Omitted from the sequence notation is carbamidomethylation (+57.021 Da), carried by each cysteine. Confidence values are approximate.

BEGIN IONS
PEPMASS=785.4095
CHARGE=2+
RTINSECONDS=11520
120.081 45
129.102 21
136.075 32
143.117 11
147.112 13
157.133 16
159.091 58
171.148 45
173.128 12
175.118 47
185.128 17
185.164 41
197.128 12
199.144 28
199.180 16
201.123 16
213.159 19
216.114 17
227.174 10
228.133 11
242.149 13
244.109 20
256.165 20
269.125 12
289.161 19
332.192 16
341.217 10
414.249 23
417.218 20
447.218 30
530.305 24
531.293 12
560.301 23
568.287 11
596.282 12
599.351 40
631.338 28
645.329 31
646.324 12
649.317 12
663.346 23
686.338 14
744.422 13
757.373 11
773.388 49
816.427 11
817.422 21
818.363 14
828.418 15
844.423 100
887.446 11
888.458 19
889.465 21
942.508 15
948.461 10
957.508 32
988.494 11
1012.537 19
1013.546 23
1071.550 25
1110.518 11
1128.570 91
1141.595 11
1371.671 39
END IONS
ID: VVGWGNLAQDLQNR
Conf.: very high, 99%
Runners-up: none
Modified residues: none
Chemical formula: C68H108N22O21
Monoisotopic mass: 1568.8059 Da
Matched intensity: 51%
Bonds covered: 12 of 13
Neutral mass: 1568.804 Da
Stretches of unproven order: none
Fragment matches: int. LA-CO = 157.133; immonium W = 159.091; a2 = 171.148; y1 = 175.118; int. LA = 185.128; b2 = 199.144; int. GW-CO = 216.114; int. NL = 228.133; int. LQ = 242.149; int. GW = 244.109; b3 = 256.165; y2 = 289.161; y3 = 417.218; y4 = 530.305; b6-NH3 = 596.282; y5 = 645.329; y11-NH3^2+ = 649.317; y12^2+ = 686.338; y6 = 773.388; y7 = 844.423; y8 = 957.508; y9 = 1071.550; y10 = 1128.570; y12 = 1371.671

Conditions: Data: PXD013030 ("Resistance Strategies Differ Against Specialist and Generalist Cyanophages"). The sample: organism: Synechococcus; treatment: cyanophage infection. The proteins underwent trypsin digestion. Peptides were fragmented with HCD and the spectra were recorded on Q Exactive.